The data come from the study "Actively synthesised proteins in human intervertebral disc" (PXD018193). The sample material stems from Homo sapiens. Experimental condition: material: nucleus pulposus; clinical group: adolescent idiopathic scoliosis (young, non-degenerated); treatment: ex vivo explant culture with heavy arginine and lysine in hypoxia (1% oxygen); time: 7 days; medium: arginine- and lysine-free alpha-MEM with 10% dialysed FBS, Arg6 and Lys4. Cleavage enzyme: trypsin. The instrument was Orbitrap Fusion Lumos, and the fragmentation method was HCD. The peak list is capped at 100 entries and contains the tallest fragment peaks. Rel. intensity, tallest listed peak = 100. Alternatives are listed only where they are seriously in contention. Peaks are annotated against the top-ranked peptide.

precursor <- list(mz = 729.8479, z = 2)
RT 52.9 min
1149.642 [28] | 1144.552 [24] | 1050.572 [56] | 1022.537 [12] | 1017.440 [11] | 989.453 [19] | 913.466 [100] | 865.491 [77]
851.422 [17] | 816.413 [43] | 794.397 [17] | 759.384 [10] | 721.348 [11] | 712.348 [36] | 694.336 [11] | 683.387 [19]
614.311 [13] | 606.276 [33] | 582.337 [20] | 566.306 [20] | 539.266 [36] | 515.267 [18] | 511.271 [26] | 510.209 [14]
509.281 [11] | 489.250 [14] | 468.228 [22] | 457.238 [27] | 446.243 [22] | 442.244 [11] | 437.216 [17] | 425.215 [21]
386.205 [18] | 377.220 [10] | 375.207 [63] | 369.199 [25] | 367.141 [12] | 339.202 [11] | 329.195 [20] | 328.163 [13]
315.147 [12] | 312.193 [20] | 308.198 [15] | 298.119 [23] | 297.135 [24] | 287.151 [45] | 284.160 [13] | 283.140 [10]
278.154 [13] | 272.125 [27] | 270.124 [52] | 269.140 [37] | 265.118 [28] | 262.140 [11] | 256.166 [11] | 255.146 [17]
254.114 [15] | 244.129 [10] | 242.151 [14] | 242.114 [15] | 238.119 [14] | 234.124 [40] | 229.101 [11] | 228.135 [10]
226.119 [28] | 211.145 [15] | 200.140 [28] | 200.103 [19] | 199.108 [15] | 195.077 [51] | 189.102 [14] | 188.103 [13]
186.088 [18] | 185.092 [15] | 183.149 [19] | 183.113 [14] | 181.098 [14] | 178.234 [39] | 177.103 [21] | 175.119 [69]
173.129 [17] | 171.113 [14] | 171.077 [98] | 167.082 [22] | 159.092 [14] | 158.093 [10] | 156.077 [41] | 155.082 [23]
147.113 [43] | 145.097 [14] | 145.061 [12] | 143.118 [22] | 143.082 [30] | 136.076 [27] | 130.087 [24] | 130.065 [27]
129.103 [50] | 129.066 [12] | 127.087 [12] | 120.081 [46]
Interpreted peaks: 129.103 -> y1-H2O | 130.087 -> y1-NH3 | 147.113 -> y1 | 159.092 -> immonium W | 242.114 -> GSP internal | 278.154 -> y2 | 287.151 -> a2 | 297.135 -> b2-H2O | 298.119 -> b2-NH3 | 308.198 -> PPI internal | 315.147 -> b2 | 375.207 -> y3 | 446.243 -> y4 | 457.238 -> y8++ | 468.228 -> PPIC(+57.02) internal | 539.266 -> PPIC(+57.02)A internal | 606.276 -> y5 | 816.413 -> y7 | 913.466 -> y8 | 1144.552 -> y11
Best candidate: QWSGSPPIC(+57.02)APMK, 0.99
Modified residues: carbamidomethylation on C9
Elemental formula: C64H99N17O18S2
Share of listed intensity explained: 27%
Protein: Sushi repeat-containing protein SRPX2 (SRPX2, O60687)
Neutral mass: 1457.681 Da
Residues whose order the peaks leave open: Q1-W2, S3-S5, P7-I8